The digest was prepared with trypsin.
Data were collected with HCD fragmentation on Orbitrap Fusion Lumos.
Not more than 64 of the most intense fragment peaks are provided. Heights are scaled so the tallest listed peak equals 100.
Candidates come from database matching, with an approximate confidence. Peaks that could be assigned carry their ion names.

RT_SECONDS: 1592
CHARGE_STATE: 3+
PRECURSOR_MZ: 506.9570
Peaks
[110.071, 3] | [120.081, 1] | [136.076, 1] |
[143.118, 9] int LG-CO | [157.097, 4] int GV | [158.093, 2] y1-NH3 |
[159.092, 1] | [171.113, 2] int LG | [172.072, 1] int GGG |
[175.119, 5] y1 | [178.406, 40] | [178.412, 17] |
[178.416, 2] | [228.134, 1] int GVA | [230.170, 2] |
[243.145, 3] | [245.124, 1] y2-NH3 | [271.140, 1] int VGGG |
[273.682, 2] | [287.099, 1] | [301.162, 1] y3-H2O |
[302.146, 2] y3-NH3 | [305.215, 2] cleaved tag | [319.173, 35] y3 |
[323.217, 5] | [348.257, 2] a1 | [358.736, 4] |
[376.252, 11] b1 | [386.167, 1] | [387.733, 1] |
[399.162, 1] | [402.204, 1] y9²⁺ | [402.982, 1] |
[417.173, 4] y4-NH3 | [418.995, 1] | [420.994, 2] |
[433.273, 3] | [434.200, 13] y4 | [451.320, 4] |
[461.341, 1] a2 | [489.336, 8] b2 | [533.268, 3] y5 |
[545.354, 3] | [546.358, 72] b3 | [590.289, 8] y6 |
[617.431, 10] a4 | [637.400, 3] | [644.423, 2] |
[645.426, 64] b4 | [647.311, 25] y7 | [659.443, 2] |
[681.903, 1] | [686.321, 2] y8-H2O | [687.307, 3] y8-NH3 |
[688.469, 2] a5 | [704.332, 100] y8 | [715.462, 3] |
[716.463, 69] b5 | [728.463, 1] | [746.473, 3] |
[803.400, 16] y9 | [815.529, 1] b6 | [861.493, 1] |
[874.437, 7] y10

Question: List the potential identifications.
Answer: [TMTpro]-ALGVAVGGGVDGSR - 99%

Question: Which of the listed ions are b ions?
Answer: b1, b2, b3, b4, b5 and b6.

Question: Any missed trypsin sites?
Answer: Count: 0.

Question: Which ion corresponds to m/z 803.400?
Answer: Ion y9 is the peak at m/z 803.400: the last 9 residues (VGGGVDGSR), charge 1+.

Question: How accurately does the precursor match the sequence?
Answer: Theoretical m/z 506.9568; mass error +0.3 ppm.